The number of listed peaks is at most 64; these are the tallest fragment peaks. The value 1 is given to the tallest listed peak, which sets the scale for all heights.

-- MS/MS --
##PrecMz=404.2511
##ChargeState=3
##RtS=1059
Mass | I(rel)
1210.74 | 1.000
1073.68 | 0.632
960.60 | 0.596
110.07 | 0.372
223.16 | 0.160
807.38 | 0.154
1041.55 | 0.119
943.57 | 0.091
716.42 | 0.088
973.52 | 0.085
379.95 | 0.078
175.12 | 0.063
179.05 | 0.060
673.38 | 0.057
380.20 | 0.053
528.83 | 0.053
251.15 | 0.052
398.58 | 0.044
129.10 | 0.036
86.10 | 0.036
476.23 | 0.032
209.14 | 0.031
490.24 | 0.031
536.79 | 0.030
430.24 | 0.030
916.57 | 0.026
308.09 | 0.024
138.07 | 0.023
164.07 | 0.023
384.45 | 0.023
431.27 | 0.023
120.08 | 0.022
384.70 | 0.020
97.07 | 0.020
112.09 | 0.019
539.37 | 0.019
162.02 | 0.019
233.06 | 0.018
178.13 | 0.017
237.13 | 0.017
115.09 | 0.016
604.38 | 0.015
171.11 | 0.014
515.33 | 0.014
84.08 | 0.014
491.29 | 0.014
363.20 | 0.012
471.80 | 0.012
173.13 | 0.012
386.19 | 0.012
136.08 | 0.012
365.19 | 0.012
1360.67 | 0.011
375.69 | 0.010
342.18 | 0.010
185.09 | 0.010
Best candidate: HIVTRIKSTR
Assignment confidence: 99%
Mods: none; Formula: C52H95N19O14; Monoisotopic mass: 1209.7306 Da; Intensity explained: 71%; Protein's organism: Homo sapiens; Observed mass: 1209.731 Da; Order taken from the database: T4-R5, S8-T9
Ion assignments: 1210.74 [p], 1073.68 [y9], 960.60 [y8], 110.07 [imm H], 223.16 [a2], 943.57 [y8-NH3], 175.12 [y1], 528.83 [y9-NH3++], 251.15 [b2], 398.58 [p-NH3+++], 86.10 [imm L/I], 431.27 [y7++], 112.09 [imm R-NH3], 604.38 [y5], 84.08 [imm K-NH3], 491.29 [y4], 363.20 [y3], 471.80 [y8-H2O++]

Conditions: The sample analysed here came from Homo sapiens. Recorded for this sample: extract: MHC class I immunoprecipitated peptides. Digestion enzyme: none used. Run on orbitrap.